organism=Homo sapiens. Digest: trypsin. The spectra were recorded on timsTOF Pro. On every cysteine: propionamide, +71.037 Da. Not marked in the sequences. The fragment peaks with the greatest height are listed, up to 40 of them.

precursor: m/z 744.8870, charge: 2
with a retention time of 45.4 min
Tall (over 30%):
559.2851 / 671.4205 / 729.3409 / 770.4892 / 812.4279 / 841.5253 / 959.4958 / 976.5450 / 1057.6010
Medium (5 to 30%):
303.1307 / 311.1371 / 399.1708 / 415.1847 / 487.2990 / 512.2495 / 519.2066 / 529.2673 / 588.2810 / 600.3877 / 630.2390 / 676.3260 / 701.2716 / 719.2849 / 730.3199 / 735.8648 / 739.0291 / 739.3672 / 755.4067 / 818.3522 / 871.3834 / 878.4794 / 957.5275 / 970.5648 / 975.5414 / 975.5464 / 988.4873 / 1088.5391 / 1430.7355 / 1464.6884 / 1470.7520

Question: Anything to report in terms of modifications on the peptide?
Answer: No modifications to list.

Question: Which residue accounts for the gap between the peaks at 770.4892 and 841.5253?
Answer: The residue matching the gap of 71.0361 is alanine (A), residue mass 71.0371.

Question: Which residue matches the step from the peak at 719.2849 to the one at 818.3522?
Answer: Gap 99.0673: valine (V), residue mass 99.0684.

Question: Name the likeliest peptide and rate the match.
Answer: TDSQSEAVAIQAIR
Chance of being right: 0.99

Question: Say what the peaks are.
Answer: 303.13 = internal-SQS, 487.30 = y4, 519.21 = b5, 600.39 = y5, 630.24 = b6-H2O, 671.42 = y6, 701.27 = b7-H2O, 719.28 = b7, 770.49 = y7, 818.35 = b8, 841.53 = y8, 871.38 = b9-H2O, 970.56 = y9, 1057.60 = y10

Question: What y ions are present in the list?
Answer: y4, y5, y6, y7, y8, y9 and y10.

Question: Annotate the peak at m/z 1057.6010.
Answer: That peak, m/z 1057.6010, is y10: the last 10 residues (SEAVAIQAIR), charge 1+.